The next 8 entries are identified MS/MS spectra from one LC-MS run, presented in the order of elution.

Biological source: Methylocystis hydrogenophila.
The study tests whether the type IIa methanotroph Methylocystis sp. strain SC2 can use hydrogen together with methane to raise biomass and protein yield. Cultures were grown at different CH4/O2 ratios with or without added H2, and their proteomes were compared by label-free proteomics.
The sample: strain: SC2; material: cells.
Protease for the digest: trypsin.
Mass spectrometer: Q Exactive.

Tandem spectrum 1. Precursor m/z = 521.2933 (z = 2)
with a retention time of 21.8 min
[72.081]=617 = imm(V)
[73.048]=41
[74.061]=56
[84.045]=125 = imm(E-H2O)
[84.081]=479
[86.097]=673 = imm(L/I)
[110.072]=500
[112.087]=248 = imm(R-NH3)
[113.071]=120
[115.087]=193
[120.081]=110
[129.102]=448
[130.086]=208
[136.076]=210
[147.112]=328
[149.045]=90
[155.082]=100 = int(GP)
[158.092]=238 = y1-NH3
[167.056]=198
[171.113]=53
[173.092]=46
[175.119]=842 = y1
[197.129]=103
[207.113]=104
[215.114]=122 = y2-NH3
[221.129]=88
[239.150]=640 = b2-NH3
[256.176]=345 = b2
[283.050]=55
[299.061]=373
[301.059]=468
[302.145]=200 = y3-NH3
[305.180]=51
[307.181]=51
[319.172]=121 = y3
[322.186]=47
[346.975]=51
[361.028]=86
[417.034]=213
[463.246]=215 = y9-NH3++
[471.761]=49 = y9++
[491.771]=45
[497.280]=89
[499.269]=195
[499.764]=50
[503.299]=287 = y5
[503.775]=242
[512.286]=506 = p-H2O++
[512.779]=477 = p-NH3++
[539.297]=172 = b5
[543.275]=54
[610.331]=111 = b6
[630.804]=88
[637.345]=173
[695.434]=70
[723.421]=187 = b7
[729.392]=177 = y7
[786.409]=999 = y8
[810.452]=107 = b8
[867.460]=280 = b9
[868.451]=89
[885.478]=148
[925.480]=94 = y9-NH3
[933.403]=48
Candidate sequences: {"VRGPEALSGR": "99%"}
Formula: C43H76N16O14; Calculated monoisotopic mass: 1040.5727 Da; Error: -0.6 ppm; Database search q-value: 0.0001; Order not fixed by the main ion series: P4-E5

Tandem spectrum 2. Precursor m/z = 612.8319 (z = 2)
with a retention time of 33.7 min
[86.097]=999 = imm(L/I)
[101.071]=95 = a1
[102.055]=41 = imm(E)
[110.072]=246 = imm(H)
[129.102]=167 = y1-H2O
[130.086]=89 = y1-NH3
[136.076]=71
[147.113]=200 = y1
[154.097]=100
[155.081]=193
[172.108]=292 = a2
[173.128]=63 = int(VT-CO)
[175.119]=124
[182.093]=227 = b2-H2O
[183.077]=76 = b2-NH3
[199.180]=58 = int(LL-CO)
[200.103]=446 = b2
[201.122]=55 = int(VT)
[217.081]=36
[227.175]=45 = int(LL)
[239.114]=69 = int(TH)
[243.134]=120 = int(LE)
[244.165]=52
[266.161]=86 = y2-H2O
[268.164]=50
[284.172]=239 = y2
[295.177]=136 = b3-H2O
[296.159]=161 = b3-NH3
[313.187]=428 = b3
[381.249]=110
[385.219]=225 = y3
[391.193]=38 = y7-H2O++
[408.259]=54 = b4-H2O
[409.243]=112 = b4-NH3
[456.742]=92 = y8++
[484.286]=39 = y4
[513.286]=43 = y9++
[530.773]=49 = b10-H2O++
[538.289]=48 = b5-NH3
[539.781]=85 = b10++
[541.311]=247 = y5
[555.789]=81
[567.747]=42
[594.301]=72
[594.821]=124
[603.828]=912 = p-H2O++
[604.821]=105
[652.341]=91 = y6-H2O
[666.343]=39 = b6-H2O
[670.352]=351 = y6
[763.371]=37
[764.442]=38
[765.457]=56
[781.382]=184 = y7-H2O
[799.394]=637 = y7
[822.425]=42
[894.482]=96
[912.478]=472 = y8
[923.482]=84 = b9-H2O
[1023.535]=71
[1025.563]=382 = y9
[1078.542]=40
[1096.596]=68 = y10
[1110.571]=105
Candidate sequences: {"QALLEEGVTHK": "99%"}
Formula: C53H89N15O18; Calculated monoisotopic mass: 1223.6510 Da; Error: -1.4 ppm; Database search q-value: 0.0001; Order not fixed by the main ion series: none

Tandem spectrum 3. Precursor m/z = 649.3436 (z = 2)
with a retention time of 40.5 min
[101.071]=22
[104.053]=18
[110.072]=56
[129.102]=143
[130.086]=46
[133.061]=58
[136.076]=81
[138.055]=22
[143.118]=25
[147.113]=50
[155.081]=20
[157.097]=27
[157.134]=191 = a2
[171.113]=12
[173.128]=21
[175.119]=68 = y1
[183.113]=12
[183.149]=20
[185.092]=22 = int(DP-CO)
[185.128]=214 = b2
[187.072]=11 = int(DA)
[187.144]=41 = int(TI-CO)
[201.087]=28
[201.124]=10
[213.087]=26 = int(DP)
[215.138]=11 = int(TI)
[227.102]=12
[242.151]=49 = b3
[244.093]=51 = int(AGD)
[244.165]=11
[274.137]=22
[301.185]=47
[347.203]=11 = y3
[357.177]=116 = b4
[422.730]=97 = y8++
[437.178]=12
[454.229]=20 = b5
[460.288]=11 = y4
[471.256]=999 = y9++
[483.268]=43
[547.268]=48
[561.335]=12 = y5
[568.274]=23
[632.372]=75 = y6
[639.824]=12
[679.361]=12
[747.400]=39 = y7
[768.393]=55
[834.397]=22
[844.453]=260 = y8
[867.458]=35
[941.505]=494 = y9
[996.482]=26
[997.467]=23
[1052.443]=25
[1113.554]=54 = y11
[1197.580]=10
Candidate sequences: {"LAGDPPDATITAR": "90%"}
Formula: C55H92N16O20; Calculated monoisotopic mass: 1296.6674 Da; Error: +4.1 ppm; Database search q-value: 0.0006; Order not fixed by the main ion series: L1-A2, T11-A12

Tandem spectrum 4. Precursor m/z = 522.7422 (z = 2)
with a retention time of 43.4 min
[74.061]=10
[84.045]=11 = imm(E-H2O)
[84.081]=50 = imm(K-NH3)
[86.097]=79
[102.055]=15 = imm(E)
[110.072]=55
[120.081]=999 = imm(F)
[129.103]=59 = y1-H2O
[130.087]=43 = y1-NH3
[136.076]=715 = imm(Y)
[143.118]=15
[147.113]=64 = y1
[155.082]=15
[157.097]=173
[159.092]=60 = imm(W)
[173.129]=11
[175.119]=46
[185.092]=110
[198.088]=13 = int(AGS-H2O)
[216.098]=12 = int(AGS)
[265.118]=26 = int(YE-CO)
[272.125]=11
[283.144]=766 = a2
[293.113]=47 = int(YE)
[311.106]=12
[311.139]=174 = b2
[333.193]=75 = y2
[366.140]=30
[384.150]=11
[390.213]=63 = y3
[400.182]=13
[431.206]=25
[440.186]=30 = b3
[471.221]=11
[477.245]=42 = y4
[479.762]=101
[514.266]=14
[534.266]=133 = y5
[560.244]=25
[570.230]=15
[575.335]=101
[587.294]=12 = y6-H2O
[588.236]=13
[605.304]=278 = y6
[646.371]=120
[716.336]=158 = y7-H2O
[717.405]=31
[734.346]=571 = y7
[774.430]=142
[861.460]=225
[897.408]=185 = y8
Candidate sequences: {"FYEAGSGWK": "99%"}
Formula: C50H65N11O14; Calculated monoisotopic mass: 1043.4712 Da; Error: -1.3 ppm; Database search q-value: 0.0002; Order not fixed by the main ion series: none

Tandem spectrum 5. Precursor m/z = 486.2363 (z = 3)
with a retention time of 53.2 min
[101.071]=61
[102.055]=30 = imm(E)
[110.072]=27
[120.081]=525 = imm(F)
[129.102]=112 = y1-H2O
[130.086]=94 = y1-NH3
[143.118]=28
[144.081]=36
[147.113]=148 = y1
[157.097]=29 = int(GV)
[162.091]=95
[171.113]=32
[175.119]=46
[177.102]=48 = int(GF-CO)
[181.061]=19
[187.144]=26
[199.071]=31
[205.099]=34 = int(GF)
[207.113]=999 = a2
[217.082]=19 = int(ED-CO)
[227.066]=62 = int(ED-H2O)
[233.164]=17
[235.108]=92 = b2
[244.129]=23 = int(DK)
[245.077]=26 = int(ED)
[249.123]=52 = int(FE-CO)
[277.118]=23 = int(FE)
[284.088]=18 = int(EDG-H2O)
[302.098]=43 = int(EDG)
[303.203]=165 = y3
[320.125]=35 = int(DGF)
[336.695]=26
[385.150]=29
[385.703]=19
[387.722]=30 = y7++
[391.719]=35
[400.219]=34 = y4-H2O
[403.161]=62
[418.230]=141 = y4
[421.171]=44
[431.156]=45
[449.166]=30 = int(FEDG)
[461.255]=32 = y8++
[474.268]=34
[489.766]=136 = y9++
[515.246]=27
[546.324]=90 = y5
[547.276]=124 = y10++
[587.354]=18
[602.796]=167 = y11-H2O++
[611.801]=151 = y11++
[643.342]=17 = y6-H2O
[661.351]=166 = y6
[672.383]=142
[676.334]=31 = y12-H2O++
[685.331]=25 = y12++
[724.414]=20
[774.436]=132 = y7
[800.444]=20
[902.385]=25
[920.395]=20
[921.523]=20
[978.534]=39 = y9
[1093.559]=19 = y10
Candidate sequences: {"SFEDGFIDKDGVK": "99%"}
Formula: C65H97N15O23; Calculated monoisotopic mass: 1455.6882 Da; Error: -0.8 ppm; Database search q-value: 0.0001; Order not fixed by the main ion series: G11-V12

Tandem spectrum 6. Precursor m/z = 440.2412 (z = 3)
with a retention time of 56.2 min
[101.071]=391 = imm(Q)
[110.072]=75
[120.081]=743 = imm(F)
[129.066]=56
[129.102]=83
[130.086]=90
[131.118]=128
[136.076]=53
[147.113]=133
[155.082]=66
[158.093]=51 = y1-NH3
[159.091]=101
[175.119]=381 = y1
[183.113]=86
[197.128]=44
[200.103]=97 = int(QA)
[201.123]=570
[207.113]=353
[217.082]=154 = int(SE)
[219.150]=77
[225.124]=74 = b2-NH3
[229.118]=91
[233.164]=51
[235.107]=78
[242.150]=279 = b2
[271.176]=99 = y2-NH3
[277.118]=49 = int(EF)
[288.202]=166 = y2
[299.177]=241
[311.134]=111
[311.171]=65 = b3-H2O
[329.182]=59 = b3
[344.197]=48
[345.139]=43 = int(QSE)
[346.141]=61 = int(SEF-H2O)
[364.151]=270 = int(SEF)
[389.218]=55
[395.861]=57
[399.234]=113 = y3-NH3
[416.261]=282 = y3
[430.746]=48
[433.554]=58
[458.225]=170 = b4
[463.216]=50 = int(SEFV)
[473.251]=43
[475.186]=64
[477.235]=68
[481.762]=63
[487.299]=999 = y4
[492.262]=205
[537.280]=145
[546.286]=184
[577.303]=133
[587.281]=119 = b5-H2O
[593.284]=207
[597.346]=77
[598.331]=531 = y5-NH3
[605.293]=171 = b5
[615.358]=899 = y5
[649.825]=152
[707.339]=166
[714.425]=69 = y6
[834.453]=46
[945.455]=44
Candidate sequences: {"LQSEFVQAQLR": "99%"}
Formula: C58H95N17O18; Calculated monoisotopic mass: 1317.7041 Da; Error: -1.8 ppm; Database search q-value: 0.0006; Order not fixed by the main ion series: L1-Q2

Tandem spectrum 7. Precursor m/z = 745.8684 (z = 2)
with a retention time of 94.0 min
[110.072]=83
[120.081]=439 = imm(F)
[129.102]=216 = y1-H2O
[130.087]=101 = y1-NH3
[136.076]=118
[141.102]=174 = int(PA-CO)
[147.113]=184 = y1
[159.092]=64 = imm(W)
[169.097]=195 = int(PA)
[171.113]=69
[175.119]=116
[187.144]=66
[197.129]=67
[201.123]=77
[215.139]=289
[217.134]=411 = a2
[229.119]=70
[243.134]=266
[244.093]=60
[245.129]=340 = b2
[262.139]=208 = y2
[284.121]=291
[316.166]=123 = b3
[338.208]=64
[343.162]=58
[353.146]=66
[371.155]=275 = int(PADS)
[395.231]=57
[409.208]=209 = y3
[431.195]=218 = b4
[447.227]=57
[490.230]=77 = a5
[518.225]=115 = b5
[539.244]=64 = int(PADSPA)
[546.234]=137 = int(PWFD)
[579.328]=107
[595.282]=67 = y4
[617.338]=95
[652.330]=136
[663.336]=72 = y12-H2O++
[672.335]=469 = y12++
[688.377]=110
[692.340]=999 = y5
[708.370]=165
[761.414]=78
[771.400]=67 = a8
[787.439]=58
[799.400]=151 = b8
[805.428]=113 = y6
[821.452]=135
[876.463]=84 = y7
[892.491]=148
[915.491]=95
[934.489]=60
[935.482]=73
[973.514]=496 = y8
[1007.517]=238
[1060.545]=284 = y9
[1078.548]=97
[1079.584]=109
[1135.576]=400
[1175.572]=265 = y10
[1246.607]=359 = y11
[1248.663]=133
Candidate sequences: {"FPADSPALPWFDK": "99%"}
Formula: C73H99N15O19; Calculated monoisotopic mass: 1489.7242 Da; Error: -1.3 ppm; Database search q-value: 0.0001; Order not fixed by the main ion series: none

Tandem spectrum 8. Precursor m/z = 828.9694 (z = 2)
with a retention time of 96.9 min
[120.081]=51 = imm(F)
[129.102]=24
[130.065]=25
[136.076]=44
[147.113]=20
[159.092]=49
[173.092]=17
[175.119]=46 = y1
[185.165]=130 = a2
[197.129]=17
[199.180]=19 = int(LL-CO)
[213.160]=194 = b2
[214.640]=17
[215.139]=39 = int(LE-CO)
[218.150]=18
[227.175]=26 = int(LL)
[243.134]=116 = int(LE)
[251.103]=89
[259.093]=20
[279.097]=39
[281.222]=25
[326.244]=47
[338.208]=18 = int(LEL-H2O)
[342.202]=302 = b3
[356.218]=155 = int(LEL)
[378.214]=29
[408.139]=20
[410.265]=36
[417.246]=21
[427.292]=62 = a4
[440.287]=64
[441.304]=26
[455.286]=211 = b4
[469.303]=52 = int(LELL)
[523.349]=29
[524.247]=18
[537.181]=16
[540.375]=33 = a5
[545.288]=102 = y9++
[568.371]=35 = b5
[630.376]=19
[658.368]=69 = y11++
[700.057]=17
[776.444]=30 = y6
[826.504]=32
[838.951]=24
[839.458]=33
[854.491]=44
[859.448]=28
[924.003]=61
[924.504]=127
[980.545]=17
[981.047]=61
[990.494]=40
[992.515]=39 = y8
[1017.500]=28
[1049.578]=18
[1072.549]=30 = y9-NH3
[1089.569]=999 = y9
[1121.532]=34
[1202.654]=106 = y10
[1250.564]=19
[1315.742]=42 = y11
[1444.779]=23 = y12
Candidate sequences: {"VLELLPSENQFLVR": "99%"}
Formula: C76H125N19O22; Calculated monoisotopic mass: 1655.9247 Da; Error: -0.2 ppm; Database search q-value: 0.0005; Order not fixed by the main ion series: V1-L2, S7-E8, N9-V13